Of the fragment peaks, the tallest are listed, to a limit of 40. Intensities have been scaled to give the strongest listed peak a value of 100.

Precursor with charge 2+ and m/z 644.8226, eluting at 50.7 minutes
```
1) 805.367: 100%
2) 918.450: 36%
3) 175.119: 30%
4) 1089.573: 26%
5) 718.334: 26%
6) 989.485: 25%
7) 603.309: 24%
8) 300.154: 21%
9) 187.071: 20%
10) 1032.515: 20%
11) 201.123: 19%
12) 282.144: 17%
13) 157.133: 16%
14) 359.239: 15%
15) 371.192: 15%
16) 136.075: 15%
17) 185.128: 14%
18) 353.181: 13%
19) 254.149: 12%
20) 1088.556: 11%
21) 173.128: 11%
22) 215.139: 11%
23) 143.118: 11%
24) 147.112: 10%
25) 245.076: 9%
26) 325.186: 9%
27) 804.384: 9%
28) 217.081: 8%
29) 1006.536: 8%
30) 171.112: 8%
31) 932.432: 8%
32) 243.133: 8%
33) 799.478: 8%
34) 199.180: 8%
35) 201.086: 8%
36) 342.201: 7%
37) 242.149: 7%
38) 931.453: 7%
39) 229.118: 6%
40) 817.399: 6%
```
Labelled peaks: 175.119 = y1+; 359.239 = y3+; 603.309 = y5+; 718.334 = y6+; 805.367 = y7+; 918.450 = y8+; 989.485 = y9+; 187.071 = b2+; 300.154 = b3+; 371.192 = b4+; 282.144 = b3-H2O+; 353.181 = b4-H2O+; 143.118 = internal GL-CO; 157.133 = internal LA-CO; 171.112 = internal GL; 173.128 = internal IS-CO; 185.128 = internal LA; 201.123 = internal IS; 217.081 = internal DE-CO; 229.118 = internal DL; 242.149 = internal GLA; 245.076 = internal DE
Ranking:
1) EGLAISDEDLAR [confident, 99%]
Modifications: none
Formula: C53H89N15O22
Calculated monoisotopic mass: 1287.6307 Da
Mass error: -0.0 ppm
Share of listed intensity explained: 70%
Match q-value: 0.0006
Neutral mass: 1287.631 Da

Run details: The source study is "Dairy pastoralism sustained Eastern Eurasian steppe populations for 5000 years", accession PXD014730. The sample was digested using trypsin. Instrument used: Q Exactive.